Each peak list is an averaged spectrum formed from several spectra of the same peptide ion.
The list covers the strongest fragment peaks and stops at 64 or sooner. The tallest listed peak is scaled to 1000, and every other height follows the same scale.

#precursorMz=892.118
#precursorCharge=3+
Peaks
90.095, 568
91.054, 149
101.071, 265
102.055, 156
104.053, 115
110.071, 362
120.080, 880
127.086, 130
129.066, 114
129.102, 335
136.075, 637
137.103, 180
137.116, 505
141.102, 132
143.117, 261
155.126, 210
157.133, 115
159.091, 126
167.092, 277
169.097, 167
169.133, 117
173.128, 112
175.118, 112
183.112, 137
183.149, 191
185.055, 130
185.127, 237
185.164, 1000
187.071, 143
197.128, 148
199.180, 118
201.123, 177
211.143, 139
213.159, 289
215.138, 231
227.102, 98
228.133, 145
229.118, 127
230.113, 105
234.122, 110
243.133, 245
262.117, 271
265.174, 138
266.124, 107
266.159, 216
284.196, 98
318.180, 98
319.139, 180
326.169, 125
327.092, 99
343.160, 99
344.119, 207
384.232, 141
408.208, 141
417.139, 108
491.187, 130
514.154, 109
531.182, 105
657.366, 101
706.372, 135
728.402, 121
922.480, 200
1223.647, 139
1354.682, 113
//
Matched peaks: y2(2+) 159.091, b2 213.159, a2 185.164, GII internal 284.196, FGI internal 318.180, NFG internal 319.139, IND internal 343.160, NDN internal 344.119, NDNF internal 491.187, immonium Q 101.071, immonium E 102.055, immonium M 104.053, immonium H 110.071, immonium F 120.080, immonium K(ac) 143.117
Best candidate: VINDNFGIIEGLM(+15.99)TTVH(+42.01)ATTATQK(+42.01)
Certainty: 0.60
Close rivals: another sequence or form 0.40

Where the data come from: The sample originates from Escherichia coli. Fragmentation method: HCD.